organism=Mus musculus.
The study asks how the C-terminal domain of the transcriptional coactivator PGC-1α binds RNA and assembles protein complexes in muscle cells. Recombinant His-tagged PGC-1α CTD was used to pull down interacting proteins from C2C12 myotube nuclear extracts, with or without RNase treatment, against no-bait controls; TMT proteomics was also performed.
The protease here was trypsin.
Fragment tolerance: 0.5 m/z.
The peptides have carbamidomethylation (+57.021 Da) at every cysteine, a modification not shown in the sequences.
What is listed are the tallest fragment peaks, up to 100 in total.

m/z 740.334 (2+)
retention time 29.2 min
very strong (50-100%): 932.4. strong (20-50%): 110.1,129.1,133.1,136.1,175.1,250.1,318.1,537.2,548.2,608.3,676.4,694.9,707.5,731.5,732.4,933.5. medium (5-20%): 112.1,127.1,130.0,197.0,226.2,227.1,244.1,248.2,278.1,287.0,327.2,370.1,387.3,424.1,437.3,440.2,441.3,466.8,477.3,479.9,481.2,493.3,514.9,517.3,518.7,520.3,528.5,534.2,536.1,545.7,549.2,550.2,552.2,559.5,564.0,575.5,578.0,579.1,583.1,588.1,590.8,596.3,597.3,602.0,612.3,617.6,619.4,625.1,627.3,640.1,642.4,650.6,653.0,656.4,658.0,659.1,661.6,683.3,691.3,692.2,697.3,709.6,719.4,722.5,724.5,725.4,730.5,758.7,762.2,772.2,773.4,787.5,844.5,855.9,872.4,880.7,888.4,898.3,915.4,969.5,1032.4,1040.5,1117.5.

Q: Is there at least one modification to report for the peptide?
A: Nope.

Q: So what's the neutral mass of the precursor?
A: It comes to 1478.653 Da, via (m/z − 1.00728) × 2.

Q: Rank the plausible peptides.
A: GSCSRPQVCICR [almost certain]

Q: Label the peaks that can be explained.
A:
- 932.4: y7
- 731.5: p-H2O^2
- 175.1: y1
- 933.5: y7 13C
- 548.2: b5
- 608.3: y4
- 318.1: y2-NH3
- 707.5: y5
- 466.8: y7^2
- 872.4: b8
- 287.0: b3-H2O
- 773.4: b7
- 1032.4: b9
- 127.1: b2-H2O
- 627.3: b6-H2O
- 549.2: b5 13C

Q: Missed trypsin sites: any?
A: No, none.

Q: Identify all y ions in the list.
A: y1, y4, y5 and y7.

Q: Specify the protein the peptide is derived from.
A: Latent-transforming growth factor beta-binding protein 2 (Ltbp2, O08999), residues 193 to 204.